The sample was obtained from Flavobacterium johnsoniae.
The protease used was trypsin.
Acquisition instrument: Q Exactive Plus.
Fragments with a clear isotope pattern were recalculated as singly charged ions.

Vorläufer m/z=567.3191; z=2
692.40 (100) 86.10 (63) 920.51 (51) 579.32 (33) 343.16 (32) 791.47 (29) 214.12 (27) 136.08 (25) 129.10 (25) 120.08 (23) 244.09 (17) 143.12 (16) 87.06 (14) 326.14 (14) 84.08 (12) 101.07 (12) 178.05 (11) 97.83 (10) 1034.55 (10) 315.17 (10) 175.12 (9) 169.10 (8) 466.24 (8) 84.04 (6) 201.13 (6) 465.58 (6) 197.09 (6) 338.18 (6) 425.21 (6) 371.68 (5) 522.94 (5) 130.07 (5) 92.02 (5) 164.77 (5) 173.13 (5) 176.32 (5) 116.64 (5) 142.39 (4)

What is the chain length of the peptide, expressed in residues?
It contains 9 residues.

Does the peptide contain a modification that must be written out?
None.

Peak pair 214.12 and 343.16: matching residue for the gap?
The peaks are 129.04 apart, matching glutamate (E) with residue mass 129.04.

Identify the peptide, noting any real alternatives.
VNEVILQYR 99%

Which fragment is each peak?
E-H2O immonium at 84.04, L/I immonium at 86.10, N immonium at 87.06, Q immonium at 101.07, Y immonium at 136.08, y1+ at 175.12, b2-NH3+ at 197.09, b2+ at 214.12, internal NE at 244.09, a3+ at 315.17, b3-NH3+ at 326.14, y2+ at 338.18, b3+ at 343.16, b4-NH3+ at 425.21, y3+ at 466.24, y4+ at 579.32, y5+ at 692.40, y6+ at 791.47, y7+ at 920.51, y8+ at 1034.55

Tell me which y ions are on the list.
y1, y2, y3, y4, y5, y6, y7 and y8.

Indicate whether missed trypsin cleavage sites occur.
No.

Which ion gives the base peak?
m/z: 692.40 | Ion: y5+ | Description: the last 5 residues (ILQYR), charge 1+

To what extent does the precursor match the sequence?
Compared with the calculated m/z (567.3193), the error amounts to -0.4 ppm.